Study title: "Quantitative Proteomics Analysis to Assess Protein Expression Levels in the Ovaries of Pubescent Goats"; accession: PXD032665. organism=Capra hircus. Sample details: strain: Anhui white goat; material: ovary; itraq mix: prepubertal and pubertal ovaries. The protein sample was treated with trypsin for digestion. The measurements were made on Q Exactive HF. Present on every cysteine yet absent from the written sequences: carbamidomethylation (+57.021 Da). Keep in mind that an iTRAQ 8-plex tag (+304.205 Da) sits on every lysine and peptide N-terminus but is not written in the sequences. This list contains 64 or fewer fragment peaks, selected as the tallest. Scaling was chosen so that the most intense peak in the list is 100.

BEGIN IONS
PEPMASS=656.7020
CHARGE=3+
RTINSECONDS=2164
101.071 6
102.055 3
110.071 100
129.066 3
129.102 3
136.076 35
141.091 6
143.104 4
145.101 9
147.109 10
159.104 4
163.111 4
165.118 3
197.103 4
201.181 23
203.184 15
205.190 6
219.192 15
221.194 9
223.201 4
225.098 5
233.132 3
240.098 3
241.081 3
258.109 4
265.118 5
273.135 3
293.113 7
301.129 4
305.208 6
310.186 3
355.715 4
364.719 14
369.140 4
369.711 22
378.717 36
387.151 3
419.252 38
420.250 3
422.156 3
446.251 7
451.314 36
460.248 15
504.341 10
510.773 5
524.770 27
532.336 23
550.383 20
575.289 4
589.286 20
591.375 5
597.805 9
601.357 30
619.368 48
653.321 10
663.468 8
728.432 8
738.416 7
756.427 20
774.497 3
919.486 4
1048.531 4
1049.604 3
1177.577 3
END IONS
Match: NISHYEEQLVK
Conf.: 99%
Modified residues: only the fixed ones | Molecular formula: C74[13C]14H142N22[15N]2O26 | Precursor mass error: -4.9 ppm | Intensity explained: 77% | Cleavages seen: 10 of 10 | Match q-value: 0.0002 | Observed mass: 1967.084 Da | Residues the ladder does not order: none
Assignments:
imm Q	101.071
imm E	102.055
imm H	110.071
imm Y	136.076
internal SH-CO	197.103
internal SH	225.098
internal EQ-H2O	240.098
internal EQ	258.109
internal YE-CO	265.118
internal HY-CO	273.135
internal YE	293.113
internal HY	301.129
whole tag	305.208
internal EEQ-H2O	369.140
b(4)-H2O++	369.711
b(4)++	378.717
internal EEQ	387.151
b(1)	419.252
internal YEE	422.156
y(1)	451.314
b(5)++	460.248
a(2)	504.341
b(6)++	524.770
b(2)	532.336
y(2)	550.383
b(7)++	589.286
a(3)	591.375
b(3)-H2O	601.357
b(3)	619.368
b(8)++	653.321
y(3)	663.468
a(4)	728.432
b(4)-H2O	738.416
b(4)	756.427
y(4)-NH3	774.497
b(5)	919.486
b(6)	1048.531
y(6)	1049.604
b(7)	1177.577